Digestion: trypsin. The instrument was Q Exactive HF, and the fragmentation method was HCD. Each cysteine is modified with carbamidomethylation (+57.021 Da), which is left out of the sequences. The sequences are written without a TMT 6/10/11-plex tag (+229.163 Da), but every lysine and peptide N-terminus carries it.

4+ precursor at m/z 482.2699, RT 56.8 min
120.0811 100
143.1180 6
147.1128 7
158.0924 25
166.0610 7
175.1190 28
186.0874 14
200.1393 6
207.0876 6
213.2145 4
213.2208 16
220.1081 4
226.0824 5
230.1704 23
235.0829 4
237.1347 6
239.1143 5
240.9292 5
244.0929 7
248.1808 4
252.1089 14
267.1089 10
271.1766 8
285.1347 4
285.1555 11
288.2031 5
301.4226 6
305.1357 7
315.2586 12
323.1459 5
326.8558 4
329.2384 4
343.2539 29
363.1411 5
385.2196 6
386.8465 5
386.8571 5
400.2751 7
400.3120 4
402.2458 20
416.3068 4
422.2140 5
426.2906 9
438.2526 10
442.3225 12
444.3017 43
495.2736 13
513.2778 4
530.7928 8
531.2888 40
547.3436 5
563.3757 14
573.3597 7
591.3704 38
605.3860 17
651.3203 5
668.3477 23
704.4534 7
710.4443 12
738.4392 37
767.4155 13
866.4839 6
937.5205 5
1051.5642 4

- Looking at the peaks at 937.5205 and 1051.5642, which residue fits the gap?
  Gap: 114.0437 | Match: asparagine (N) | Residue mass: 114.0429

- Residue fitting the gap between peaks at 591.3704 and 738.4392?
  The two peaks differ by 147.0688; this matches phenylalanine (F), residue mass 147.0684.

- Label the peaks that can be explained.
  120.0811: imm(F)
158.0924: y1-NH3
175.1190: y1
186.0874: int NA
226.0824: int EN-H2O
230.1704: tag ion
237.1347: int VH
239.1143: int HE-CO
244.0929: int EN
252.1089: int HN
267.1089: int HE
271.1766: y2-NH3
285.1347: int FH
285.1555: int NAV
288.2031: y2
315.2586: a1
323.1459: int HNA
343.2539: b1
385.2196: y3-NH3
402.2458: y3
416.3068: a2
422.2140: int HNAV
426.2906: b2-H2O
438.2526: b5++
444.3017: b2
495.2736: b6++
513.2778: y4-H2O
530.7928: b7++
531.2888: y4
563.3757: a3
573.3597: b3-H2O
591.3704: b3
651.3203: y5-NH3
668.3477: y5
710.4443: a4
738.4392: b4
767.4155: y6
866.4839: y7
937.5205: y8
1051.5642: y9

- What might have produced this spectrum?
  ITFFHNAVVHENLR
Chance of being right: 99%

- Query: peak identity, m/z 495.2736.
  The peak at m/z 495.2736 comes from b6++, that is, the first 6 residues (ITFFHN), charge 2+.